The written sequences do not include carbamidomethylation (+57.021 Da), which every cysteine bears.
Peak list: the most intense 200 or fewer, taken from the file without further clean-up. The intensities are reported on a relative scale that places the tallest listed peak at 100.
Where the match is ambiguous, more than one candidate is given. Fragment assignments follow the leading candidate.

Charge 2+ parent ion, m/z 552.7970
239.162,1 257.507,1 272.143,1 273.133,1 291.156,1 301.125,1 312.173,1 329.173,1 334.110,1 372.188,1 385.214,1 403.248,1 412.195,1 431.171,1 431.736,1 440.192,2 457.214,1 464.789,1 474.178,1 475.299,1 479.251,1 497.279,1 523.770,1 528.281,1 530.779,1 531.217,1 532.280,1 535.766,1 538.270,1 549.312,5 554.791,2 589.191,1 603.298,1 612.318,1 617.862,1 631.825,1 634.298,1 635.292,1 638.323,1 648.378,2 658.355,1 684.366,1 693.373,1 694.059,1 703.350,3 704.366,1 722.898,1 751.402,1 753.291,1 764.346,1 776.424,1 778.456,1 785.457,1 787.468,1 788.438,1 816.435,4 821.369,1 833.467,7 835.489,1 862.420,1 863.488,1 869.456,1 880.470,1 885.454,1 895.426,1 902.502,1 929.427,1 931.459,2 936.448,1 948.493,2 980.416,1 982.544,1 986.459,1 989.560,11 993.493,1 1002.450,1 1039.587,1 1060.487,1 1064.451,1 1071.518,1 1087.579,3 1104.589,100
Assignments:
| m/z | ion |
|---|---|
| 1104.589 | p |
| 989.560 | y8 |
| 833.467 | y7 |
| 549.312 | y4 |
| 816.435 | b7 |
| 703.350 | b6 |
| 648.378 | y5 |
| 440.192 | b4-NH3 |
| 532.280 | y4-NH3 |
| 538.270 | b5-H2O |
| 788.438 | a7 |
| 457.214 | b4 |
| 385.214 | y3-NH3 |
ID: DRGQVFLNR
Reliability: very high
Lower-ranked matches: none found
Modified residues: none
Theoretical neutral mass: 1103.5836 Da
Precursor error: -3.7 ppm
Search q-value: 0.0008
Source protein: Beta-galactosidase-1-like protein 2 (Glb1l2, Q3UPY5)
Residues: 449-457
Order taken from the database: G3-Q4, N8-R9

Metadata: The sample analysed here came from Mus musculus. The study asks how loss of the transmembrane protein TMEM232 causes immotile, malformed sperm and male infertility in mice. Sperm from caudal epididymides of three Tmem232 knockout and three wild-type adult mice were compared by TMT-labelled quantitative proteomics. Recorded for this sample: material: sperm from caudal epididymis; time: 8 weeks old; multiplexed genotypes: Tmem232 knockout and wild type. The protease here was trypsin. Spectra were acquired on timsTOF Pro. Charge deconvolution was applied to those fragments whose charge was readable.